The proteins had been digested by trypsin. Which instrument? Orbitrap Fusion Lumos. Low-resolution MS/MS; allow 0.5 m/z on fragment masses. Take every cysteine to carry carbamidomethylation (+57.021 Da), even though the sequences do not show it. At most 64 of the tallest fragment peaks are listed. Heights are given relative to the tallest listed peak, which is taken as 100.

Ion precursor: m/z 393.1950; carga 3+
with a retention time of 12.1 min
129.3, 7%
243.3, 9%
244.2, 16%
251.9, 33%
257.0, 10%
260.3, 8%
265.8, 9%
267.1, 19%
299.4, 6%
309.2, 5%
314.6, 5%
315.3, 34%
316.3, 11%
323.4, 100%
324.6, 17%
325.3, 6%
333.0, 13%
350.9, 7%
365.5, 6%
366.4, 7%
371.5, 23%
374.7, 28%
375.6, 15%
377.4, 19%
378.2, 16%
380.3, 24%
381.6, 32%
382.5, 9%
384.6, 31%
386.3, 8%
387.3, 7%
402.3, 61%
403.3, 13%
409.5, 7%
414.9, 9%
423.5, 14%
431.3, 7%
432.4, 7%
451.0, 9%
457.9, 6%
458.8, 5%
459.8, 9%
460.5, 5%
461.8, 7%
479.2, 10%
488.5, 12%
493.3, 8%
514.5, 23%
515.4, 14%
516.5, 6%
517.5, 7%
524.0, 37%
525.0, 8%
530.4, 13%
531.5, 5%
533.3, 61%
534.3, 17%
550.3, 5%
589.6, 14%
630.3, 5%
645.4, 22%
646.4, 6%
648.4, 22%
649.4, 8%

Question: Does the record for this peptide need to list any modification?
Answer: No.

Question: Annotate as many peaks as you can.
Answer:
244.2,y2+
315.3,y3+
402.3,y4+
533.3,y5+
267.1,y5++
648.4,y6+
459.8,y9++
524.0,y10++
260.3,b2+
530.4,b5+
265.8,b5++
645.4,b6+
323.4,b6++
432.4,b8++
630.3,y6-H2O+
403.3,y4+ isotope
531.5,b5+ isotope
534.3,y5+ isotope
646.4,b6+ isotope
649.4,y6+ isotope

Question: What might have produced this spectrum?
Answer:
- MKGNVDMSAPK [99%]

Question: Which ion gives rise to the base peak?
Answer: The peak at m/z 323.4 is b6++: the first 6 residues (MKGNVD), charge 2+.

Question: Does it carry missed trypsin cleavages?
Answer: 1, after K2.